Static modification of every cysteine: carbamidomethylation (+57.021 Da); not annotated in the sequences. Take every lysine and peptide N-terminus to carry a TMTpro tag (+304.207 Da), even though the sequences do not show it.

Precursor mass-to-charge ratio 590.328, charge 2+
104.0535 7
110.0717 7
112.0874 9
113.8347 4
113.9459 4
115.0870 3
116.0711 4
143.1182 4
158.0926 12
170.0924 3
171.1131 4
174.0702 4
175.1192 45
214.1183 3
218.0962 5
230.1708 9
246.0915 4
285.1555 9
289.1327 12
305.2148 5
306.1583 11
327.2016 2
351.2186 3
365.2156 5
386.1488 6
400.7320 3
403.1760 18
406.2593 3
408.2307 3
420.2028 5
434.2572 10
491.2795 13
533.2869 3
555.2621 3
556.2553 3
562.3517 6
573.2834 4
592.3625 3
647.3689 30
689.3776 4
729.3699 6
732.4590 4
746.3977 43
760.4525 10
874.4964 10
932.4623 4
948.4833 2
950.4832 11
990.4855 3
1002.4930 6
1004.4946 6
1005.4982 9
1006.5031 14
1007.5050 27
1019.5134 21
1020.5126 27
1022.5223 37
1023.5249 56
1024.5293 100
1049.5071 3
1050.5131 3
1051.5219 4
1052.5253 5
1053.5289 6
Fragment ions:
104.0535 → immonium M
112.0874 → immonium R-NH3
158.0926 → y1-NH3
175.1192 → y1
214.1183 → internal-GVG
285.1555 → internal-GLN
289.1327 → y2-NH3
305.2148 → cleaved tag
306.1583 → y2
327.2016 → internal-GVGL
403.1760 → y3-NH3
406.2593 → a1
420.2028 → y3
434.2572 → b1
491.2795 → b2
533.2869 → y4
562.3517 → a3
573.2834 → y5-NH3
647.3689 → b4
689.3776 → y6
729.3699 → y7-NH3
732.4590 → a5
746.3977 → y7
760.4525 → b5
874.4964 → b6
Candidates, best first:
1) EGVGLNMR, probability 99%
Modified residues: only the fixed ones
Molecular formula: C43[13C]7H87N13[15N]2O15S
Monoisotopic mass: 1178.6402 Da
Matched intensity: 40%
Order not shown by the fragments: V3-G4

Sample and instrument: The biological source of the sample is Arabidopsis thaliana. Experimental condition: material: seedlings; medium: MS solid medium. Protease for the digest: trypsin. Acquisition details: instrument Q Exactive HF, fragmentation HCD.